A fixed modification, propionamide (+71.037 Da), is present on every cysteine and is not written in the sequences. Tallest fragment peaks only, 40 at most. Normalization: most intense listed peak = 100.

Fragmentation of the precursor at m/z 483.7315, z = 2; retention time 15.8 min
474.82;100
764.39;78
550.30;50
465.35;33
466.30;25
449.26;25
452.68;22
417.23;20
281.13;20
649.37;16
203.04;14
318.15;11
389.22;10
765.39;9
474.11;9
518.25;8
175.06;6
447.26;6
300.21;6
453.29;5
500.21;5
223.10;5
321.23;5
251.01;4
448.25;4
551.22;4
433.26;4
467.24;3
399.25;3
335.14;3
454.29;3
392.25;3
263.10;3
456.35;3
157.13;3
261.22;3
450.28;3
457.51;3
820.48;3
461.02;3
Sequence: TTDVTGACK - confident
Error: -0.4 ppm
Bond coverage: 8 of 8
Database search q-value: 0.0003
Source protein: Elongation factor Tu (tuf1, Q18CE4)
Species: Clostridioides difficile
Matched peaks: 474.82 precursor-H2O++ | 764.39 y7 | 550.30 y5 | 449.26 y4 | 417.23 b4 | 649.37 y6 | 203.04 b2 | 318.15 b3 | 389.22 a4 | 765.39 y7 isotope | 518.25 b5 | 175.06 a2 | 300.21 b3-H2O | 500.21 b5-H2O | 321.23 y2 | 551.22 y5 isotope | 433.26 y8++ | 399.25 b4-H2O | 392.25 y3 | 450.28 y4 isotope | 820.48 b8

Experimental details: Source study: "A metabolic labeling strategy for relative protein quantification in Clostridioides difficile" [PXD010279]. The sample was obtained from Clostridioides difficile 630. The sample: strain: 630Δerm; material: cells; extract: cytosolic protein fraction; medium: brain heart infusion (BHI) complex medium; time: late exponential phase; internal standard: 15N-labelled cells grown on 15N-CDCM. Digest: trypsin. The fragmentation method was CID, and the measurements were made on LTQ Orbitrap Velos. The fragment scans are low resolution (about ±0.5 m/z).